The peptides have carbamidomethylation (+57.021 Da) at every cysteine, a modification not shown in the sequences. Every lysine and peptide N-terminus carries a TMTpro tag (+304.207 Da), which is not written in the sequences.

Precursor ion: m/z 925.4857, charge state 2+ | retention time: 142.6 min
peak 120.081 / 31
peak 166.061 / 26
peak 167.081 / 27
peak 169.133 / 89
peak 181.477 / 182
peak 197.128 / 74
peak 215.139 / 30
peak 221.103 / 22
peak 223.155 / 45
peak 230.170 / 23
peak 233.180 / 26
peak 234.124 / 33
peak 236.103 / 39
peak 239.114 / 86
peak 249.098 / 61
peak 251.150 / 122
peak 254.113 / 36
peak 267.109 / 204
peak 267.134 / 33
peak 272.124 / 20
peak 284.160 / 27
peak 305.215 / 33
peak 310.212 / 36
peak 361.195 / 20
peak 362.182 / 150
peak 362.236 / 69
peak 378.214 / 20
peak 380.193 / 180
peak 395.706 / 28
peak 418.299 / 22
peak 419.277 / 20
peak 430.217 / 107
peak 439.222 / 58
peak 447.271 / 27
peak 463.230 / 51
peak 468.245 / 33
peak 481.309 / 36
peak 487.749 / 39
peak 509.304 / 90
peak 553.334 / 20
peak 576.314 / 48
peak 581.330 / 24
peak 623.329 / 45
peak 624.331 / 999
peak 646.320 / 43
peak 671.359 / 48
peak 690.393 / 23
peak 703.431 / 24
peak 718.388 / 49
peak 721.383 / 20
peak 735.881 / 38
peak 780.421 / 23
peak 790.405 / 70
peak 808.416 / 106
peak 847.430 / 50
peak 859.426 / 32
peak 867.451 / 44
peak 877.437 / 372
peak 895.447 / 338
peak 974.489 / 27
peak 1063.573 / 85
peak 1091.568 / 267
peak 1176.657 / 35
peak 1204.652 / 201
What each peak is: F immonium = 120.081, int(PV-CO) = 169.133, int(PV) = 197.128, int(LT) = 215.139, int(LH-CO) = 223.155, int(HE-CO) = 239.114, int(HE-H2O) = 249.098, int(LH) = 251.150, int(PSS-H2O) = 254.113, int(HE) = 267.109, y2 = 267.134, int(PSS) = 272.124, int(SPV) = 284.160, intact tag = 305.215, int(PVL) = 310.212, int(LHE-H2O) = 362.182, b1 = 362.236, int(LHE) = 380.193, int(PVLH) = 447.271, int(PSSPV) = 468.245, a2 = 481.309, b2 = 509.304, int(PVLHE) = 576.314, int(PSSPVL) = 581.330, b3 = 624.331, y5 = 646.320, b10++ = 671.359, b4 = 721.383, b11++ = 735.881, a5 = 780.421, b5-H2O = 790.405, b5 = 808.416, a6 = 867.451, b6-H2O = 877.437, b6 = 895.447, b7-H2O = 974.489, a8 = 1063.573, b8 = 1091.568, a9 = 1176.657, b9 = 1204.652
Call: GFDPSSPVLHELTF (0.99)
Error: -0.8 ppm; Bonds covered: 11 of 13; Protein: Syntaxin-binding protein 1 (STXBP1, P61764); Species: Homo sapiens; Peptide ends: one end was not made by the enzyme; Residues whose order the peaks leave open: P7-V8, T13-F14

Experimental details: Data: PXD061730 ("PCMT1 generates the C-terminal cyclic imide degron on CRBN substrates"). Species listed for the study: Homo sapiens and Mus musculus. Proteins were cut into peptides with trypsin. The spectra come from Orbitrap Eclipse, and fragmentation was by HCD.